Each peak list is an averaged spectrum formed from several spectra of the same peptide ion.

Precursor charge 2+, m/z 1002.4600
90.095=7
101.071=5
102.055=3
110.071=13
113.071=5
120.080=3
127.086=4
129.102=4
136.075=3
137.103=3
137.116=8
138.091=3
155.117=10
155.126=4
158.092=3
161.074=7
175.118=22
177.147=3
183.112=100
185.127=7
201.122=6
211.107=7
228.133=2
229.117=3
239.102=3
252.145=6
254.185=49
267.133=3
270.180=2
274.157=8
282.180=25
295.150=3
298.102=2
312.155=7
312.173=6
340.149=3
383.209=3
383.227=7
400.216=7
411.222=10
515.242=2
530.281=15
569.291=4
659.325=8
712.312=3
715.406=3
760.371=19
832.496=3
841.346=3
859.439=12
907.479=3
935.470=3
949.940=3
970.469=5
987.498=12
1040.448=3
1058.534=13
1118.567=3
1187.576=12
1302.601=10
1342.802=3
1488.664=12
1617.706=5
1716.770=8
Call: VM(cam)VEGEDEAQVTEFAHR (prob. 0.70); else (cam)-VMVEGEDEAQVTEFAHR (prob. 0.25)
What each peak is for the leading candidate: 175.118: y1 +R; 312.173: y2 +H; 383.209: y3 +A; 530.281: y4 +F; 659.325: y5 +E; 760.371: y6 +T; 859.439: y7 +V; 987.498: y8 +Q; 1058.534: y9 +A; 1187.576: y10 +E; 1302.601: y11 +D; 1488.664: y13 +GE; 1617.706: y14 +E; 1716.770: y15 +V; 158.092: y1-17; 295.150: y2-17; 970.469: y8-17; 400.216: AQVT internal; 101.071: Q immonium; 102.055: E immonium; 110.071: H immonium; 120.080: F immonium

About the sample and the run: Sample: Escherichia coli. The data were collected using HCD fragmentation.